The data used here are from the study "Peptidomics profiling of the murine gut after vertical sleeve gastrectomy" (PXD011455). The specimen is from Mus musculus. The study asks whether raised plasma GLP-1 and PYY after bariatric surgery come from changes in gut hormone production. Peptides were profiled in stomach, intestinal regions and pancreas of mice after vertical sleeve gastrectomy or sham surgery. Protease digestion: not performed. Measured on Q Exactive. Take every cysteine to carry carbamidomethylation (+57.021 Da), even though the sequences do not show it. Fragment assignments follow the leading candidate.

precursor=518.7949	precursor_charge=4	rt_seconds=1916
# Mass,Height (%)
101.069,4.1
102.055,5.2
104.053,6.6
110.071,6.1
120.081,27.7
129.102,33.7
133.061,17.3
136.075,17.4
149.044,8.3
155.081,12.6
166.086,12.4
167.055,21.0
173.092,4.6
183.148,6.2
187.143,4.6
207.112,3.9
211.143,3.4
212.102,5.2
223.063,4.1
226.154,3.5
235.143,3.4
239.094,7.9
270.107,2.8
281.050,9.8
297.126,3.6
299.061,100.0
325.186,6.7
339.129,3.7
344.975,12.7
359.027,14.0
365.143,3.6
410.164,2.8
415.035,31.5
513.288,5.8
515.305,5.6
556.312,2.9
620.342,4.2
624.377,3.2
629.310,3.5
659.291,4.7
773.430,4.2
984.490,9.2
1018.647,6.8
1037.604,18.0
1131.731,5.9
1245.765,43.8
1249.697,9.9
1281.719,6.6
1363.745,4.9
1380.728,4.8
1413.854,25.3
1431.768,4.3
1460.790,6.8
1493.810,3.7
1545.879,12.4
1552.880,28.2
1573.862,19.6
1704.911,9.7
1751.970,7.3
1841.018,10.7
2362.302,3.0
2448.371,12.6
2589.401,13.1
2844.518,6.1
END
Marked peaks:
133.061 y1+
659.291 y7+
226.154 b2+
1018.647 b9+
1131.731 b10+
1245.765 b11+
1413.854 b13+
1841.018 b18+
1751.970 b17-H2O+
101.069 Q immonium
Top candidate: PKKKPTPIQLNPAPDGSAVN
Conf.: 90%
Calculated monoisotopic mass: 2071.1426 Da; Mass error: +3.8 ppm; Intensity explained: 18%; Backbone bonds with an ion: 7 of 19; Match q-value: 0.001; From protein: Dual specificity mitogen-activated protein kinase kinase 1 (Map2k1, P31938); Residues: 2-21